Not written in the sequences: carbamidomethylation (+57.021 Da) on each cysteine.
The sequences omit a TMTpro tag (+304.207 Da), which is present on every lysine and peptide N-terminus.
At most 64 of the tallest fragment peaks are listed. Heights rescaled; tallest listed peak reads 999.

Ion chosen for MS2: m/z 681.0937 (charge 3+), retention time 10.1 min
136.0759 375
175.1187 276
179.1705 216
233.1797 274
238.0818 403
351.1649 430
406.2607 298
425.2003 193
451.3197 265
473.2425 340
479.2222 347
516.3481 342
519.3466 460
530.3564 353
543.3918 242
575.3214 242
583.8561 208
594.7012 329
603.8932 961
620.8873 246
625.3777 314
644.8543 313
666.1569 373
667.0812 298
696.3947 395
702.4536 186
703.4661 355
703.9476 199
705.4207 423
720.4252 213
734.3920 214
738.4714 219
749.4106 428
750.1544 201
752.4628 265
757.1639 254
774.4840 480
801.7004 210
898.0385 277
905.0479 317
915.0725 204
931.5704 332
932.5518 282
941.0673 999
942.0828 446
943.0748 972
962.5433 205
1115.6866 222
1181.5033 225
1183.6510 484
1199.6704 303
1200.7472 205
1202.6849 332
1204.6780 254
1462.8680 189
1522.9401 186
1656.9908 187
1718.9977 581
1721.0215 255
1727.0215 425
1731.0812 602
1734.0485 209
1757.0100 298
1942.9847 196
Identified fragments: 451.32: y1+ +K, 625.38: y3+ +SS, 738.47: y4+ +I, 705.42: y10++, 1522.94: y11+ +L, 406.26: b1+ +T, 519.35: b2+ +I, 703.47: b4+ +LA, 530.36: b7++ +VTR, 752.46: b11++
Ranked matches:
* TILAVTRPFISSK | 0.60
* TLLAVTRPFISSK | 0.30
Measured neutral mass: 2040.259 Da

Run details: The material is from Homo sapiens. Proteolysis: trypsin. How were the spectra acquired? On Orbitrap Astral, using HCD.